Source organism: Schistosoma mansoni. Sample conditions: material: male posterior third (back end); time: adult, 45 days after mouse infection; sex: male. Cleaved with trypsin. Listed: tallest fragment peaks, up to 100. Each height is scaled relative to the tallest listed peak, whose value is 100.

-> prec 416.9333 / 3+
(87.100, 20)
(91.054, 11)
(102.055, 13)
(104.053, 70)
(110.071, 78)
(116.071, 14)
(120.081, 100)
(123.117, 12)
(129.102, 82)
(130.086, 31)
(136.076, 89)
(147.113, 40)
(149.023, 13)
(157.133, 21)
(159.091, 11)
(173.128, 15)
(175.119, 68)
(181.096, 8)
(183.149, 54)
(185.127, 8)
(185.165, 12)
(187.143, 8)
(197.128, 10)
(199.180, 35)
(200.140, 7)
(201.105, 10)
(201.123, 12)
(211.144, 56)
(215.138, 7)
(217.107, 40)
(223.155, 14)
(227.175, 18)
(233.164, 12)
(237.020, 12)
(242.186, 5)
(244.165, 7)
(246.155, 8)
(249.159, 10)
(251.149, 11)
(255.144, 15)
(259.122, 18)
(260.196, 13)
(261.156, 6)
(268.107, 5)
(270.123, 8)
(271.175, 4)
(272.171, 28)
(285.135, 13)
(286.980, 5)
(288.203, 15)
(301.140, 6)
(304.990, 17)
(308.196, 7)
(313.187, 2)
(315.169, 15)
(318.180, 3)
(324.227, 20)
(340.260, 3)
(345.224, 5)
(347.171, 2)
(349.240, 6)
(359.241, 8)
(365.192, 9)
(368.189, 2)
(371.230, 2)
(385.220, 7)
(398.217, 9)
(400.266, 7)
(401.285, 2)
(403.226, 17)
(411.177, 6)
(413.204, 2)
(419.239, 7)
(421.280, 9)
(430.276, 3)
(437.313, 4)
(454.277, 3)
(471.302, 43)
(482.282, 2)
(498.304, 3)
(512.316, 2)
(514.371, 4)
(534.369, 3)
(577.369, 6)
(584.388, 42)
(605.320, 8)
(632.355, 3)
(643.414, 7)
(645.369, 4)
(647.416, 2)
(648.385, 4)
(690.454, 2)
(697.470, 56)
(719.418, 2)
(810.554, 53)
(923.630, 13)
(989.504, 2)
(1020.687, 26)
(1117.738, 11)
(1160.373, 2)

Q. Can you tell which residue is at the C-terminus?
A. Arginine (R)

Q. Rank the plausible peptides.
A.
* MPPLILIAKPR: firm

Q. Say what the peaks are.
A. 104.05 Imm-M | 175.12 y1 | 201.11 a2 | 255.14 y2-NH3 | 272.17 y2 | 308.20 int(PPL) | 324.23 int(PLI) | 340.26 int(LIL) | 349.24 y6++ | 400.27 y3 | 421.28 int(PPLI) | 437.31 int(PLIL) | 454.28 y4-NH3 | 471.30 y4 | 584.39 y5 | 697.47 y6 | 810.55 y7 | 923.63 y8 | 1020.69 y9 | 1117.74 y10

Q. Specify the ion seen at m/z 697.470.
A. m/z 697.470 is y6: the last 6 residues (LIAKPR), charge 1+.

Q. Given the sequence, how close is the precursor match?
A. theoretical_mz=416.9335; error=-0.6 ppm.

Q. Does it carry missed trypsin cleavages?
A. It has none.